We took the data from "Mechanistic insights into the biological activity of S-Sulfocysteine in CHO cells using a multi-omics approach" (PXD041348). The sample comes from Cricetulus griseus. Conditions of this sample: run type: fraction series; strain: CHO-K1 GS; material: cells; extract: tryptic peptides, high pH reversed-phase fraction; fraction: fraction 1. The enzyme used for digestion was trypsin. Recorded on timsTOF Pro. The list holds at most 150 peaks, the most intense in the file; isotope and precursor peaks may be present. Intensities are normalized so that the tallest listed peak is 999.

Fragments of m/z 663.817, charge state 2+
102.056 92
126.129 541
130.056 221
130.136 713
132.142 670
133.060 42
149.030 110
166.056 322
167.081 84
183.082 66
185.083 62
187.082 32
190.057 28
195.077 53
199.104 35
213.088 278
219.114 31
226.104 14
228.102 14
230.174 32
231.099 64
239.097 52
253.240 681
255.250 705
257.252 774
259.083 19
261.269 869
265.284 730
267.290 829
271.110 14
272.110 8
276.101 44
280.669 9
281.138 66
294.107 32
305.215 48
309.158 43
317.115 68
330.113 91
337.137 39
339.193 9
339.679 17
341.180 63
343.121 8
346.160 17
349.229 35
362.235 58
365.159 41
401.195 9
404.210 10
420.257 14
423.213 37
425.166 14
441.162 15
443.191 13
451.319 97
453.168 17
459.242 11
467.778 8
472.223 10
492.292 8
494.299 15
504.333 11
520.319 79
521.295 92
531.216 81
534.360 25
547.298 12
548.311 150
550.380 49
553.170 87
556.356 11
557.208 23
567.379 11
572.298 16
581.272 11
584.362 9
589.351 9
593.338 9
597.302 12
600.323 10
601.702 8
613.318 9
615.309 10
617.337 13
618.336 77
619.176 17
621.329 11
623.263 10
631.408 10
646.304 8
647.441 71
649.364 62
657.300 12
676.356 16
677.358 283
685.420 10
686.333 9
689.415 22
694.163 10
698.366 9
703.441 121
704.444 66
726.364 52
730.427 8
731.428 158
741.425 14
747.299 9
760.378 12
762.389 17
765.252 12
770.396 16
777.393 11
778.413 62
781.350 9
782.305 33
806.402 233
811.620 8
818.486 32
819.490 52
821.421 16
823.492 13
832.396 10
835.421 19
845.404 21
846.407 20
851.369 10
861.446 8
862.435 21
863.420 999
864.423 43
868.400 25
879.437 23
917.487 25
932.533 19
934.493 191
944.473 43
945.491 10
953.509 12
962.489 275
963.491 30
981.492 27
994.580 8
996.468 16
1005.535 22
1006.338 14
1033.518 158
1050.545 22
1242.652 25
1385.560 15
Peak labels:
166.056,y1
294.107,y2
362.235,b1
548.311,b2
677.358,b3
806.402,b4
863.420,b5
962.489,b6
1033.518,b7
276.101,y2-H2O
845.404,b5-H2O
944.473,b6-H2O
520.319,a2
649.364,a3
835.421,a5
934.493,a6
1005.535,a7
102.056,immonium E
305.215,cleaved tag
126.129,tag reporter
130.136,tag reporter
132.142,tag reporter
846.407,b5-H2O iso1
864.423,b5 iso1
963.491,b6 iso1
Possible identities:
1. (tmtpro)-GWEEGVAQM(ox) - 99%
PTMs: a TMTpro tag on the N-terminus and oxidation on M9; Matched intensity: 38%; Backbone bonds with an ion: 8 of 8; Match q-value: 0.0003; Precursor neutral mass: 1325.619 Da; Cleavage: one end was not made by the enzyme; Stretches of unproven order: none